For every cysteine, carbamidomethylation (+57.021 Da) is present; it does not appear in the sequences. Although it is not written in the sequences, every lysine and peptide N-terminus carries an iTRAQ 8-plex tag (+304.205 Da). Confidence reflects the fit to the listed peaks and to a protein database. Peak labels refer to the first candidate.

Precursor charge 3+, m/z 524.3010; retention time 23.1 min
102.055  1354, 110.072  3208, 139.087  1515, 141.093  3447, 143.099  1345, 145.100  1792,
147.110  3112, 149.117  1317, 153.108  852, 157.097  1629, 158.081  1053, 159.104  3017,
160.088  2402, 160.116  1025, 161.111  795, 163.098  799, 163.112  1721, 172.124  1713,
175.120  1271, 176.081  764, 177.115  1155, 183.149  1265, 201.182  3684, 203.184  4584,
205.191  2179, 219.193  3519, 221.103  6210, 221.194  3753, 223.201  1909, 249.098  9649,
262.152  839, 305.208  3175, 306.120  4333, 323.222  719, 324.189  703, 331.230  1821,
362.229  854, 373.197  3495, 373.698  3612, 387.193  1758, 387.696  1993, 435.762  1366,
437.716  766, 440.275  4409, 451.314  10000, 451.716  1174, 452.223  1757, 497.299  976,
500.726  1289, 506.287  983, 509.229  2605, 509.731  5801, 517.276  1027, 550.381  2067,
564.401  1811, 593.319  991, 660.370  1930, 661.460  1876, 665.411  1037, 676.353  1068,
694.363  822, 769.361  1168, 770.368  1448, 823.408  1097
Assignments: 102.055 = imm. E, 331.230 = y3++, 451.314 = y1, 506.287 = b3, 564.401 = y2, 593.319 = b4, 661.460 = y3, 676.353 = b5-H2O, 694.363 = b5, 823.408 = b6
Match: GSGSTESPLK
Chance of being right: 0.90
Mods: only the fixed ones; Monoisotopic mass: 1569.8824 Da; Precursor error: -0.8 ppm; Explained intensity: 15%; Neutral mass: 1569.881 Da; Specificity: one end was not made by the enzyme

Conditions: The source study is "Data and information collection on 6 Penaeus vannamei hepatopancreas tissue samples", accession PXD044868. Organism: Penaeus vannamei. The sample: material: hepatopancreas; treatment: white spot syndrome virus infection; time: 12 h post infection. Proteins were cut into peptides with trypsin. The data come from Q Exactive HF.